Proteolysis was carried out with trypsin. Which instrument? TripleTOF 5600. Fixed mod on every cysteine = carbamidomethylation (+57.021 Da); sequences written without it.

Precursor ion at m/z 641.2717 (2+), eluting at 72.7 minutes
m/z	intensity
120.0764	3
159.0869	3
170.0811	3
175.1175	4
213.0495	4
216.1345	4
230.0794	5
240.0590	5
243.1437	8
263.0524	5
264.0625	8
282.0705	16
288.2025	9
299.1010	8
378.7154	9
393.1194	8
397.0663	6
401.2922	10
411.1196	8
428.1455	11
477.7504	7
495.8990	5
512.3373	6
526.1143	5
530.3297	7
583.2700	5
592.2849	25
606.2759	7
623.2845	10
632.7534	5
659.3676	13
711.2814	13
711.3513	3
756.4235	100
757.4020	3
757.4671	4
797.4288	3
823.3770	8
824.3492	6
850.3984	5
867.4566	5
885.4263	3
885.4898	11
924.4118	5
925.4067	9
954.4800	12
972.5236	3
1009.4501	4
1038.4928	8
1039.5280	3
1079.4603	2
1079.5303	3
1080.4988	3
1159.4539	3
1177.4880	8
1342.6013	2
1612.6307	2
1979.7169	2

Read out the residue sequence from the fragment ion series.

Charge 2+ and m/z 641.2717 put the neutral mass of the precursor at 1280.529 Da.

Series: y; read from: C-terminus; start: water plus a proton (19.018):
y1 175.1175: +156.0997 = R
y2 288.2025: +113.0850 = L/I
y3 401.2922: +113.0897 = L/I
y4 530.3297: +129.0375 = E
y5 659.3676: +129.0379 = E
y6 756.4235: +97.0559 = P
Interval from the last y ion to the full peptide (MH+): 525.11 = an open gap

b ladder, read from the N-terminal end, beginning with a proton (1.007):
b2 230.0794: +229.0721 = a gap that may be D + N (this step gives no order)
b? 526.1143: +296.0349 = an open gap

What the steps support is (229.0721 Da)(296.0349 Da)PEELLR; they leave the rest open. Leu and Ile weigh the same, so both are written L.

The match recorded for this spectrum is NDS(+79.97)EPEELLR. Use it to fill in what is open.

The gap of 229.0721 is ND, calculated 229.070.
The gap of 296.0349 is S(+79.97)E, calculated 296.041.
The whole peptide comes to 1280.529 Da, against 1280.529 measured.

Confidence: high
Peak assignments: 175.1175 (y1); 288.2025 (y2); 401.2922 (y3); 530.3297 (y4); 659.3676 (y5); 756.4235 (y6); 378.7154 (y6++); 230.0794 (b2); 526.1143 (b4); 867.4566 (y7-H2O); 954.4800 (y8-H3PO4); 477.7504 (y8-H3PO4++); 213.0495 (b2-NH3); 299.1010 (b3-H3PO4); 428.1455 (b4-H3PO4); 1009.4501 (b9-H3PO4); 592.2849 (prec-H3PO4++); 632.7534 (prec-NH3++)